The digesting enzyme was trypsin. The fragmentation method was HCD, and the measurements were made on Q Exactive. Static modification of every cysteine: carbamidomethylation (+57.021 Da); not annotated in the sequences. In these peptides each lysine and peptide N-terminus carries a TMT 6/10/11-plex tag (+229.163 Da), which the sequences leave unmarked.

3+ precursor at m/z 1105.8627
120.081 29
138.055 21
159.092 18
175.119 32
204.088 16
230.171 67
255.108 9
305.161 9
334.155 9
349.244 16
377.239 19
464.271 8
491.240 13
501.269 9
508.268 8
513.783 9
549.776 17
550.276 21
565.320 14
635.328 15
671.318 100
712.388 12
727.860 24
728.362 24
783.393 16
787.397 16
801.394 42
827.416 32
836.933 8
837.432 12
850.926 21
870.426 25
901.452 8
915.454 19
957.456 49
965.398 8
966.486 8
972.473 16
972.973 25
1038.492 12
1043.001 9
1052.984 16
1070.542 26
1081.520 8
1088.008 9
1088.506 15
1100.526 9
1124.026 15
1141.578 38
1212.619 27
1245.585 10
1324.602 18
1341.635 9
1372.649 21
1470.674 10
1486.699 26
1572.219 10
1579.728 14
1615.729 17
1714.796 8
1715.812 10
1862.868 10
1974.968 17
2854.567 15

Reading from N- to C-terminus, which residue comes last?
It is arginine (R).

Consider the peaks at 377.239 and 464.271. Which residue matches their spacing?
The gap equals 87.032 and corresponds to serine (S), which has a residue mass of 87.032.

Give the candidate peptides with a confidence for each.
#1 FSTFDRDQDLFVQ(deam)NCAALSSGAFWFR, probability 0.95

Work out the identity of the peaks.
120.081: imm(F) | 159.092: imm(W) | 175.119: y1 | 230.171: cleaved tag | 305.161: y2-NH3 | 334.155: int. FW | 349.244: a1 | 377.239: b1 | 464.271: b2 | 491.240: y3-NH3 | 508.268: y3 | 549.776: b7²⁺ | 550.276: b7²⁺ 13C | 565.320: b3 | 671.318: b9²⁺ | 712.388: b4 | 727.860: b10²⁺ | 728.362: b10²⁺ 13C | 783.393: y6 | 801.394: b11²⁺ | 827.416: b5 | 850.926: b12²⁺ | 870.426: y7 | 915.454: b13²⁺ | 957.456: y8 | 966.486: b6-NH3 | 972.473: b14²⁺ | 972.973: b14²⁺ 13C | 1070.542: y9 | 1081.520: b7-NH3 | 1088.008: b16²⁺ | 1088.506: b16²⁺ 13C | 1100.526: y19-H2O²⁺ | 1141.578: y10 | 1212.619: y11 | 1324.602: b9-NH3 | 1341.635: b9 | 1372.649: y12 | 1486.699: y13 | 1615.729: y14 | 1714.796: y15 | 1715.812: y15 13C | 1974.968: y17

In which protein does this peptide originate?
Microfibril-associated glycoprotein 4 (MFAP4, P55083), residues 185 to 210.

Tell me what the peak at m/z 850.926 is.
The peak at m/z 850.926 belongs to b12²⁺, i.e. the first 12 residues (FSTFDRDQDLFV), charge 2+.

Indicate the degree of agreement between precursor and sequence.
Theoretical m/z 1105.8625; mass error +0.1 ppm.

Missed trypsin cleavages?
The peptide has 1, after R6.